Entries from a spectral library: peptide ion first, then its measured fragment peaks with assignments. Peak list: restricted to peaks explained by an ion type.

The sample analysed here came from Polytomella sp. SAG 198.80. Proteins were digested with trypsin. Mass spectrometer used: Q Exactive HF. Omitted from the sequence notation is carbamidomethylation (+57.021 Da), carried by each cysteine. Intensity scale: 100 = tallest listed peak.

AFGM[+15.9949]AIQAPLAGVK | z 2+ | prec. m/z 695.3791
120.081	15	F immonium
129.102	14	y1-H2O
147.112	12	y1
191.117	8	a2
219.113	9	b2
303.203	8	y3
374.238	16	y4
438.271	8	int. PLAGV
584.375	100	y6
655.414	62	y7
766.446	69	y8-NH3
783.473	71	y8
896.557	43	y9
903.452	78	b9
967.581	63	y10
Certainty: 0.99

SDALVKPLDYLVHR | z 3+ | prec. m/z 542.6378
110.071	2	H immonium
136.075	5	Y immonium
175.118	5	y1
203.065	4	b2
274.102	4	b3
312.179	3	y2
411.244	8	y3
449.253	3	y7-H2O++
524.326	5	y4
570.824	7	y9++
687.397	15	y5
802.411	9	y6
898.483	4	y7-NH3
915.495	7	y7
939.493	7	b9
995.513	6	y8-NH3
1012.553	100	y8
Certainty: 0.99

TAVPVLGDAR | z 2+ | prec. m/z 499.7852
145.097	3	a2
169.134	4	int. VP-CO
173.092	8	b2
175.119	3	y1
197.128	3	int. VP
246.156	11	y2
364.209	3	y7++
418.201	5	y4
482.262	3	int. PVLGD
531.292	31	y5
630.359	16	y6
727.408	100	y7
826.479	4	y8
Certainty: 0.99

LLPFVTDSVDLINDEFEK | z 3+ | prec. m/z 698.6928
120.081	3	F immonium
129.102	2	y1-H2O
147.113	3	y1
187.107	1	int. SV
199.180	7	a2
201.123	3	int. VT
215.102	1	int. VD
217.081	1	int. TD
217.134	5	int. PF-CO
227.175	3	b2
229.118	2	int. DL
230.077	3	int. ND
245.128	10	int. PF
258.144	2	y2-H2O
276.156	2	y2
277.119	1	int. EF
302.134	1	int. DSV
344.198	10	int. PFV
359.119	4	int. NDE
423.224	9	y3
506.184	4	int. NDEF
552.262	10	y4
560.269	21	int. PFVTD
667.289	13	y5
781.334	100	y6
894.420	57	y7
1007.503	12	y8
1122.521	50	y9
Certainty: 0.99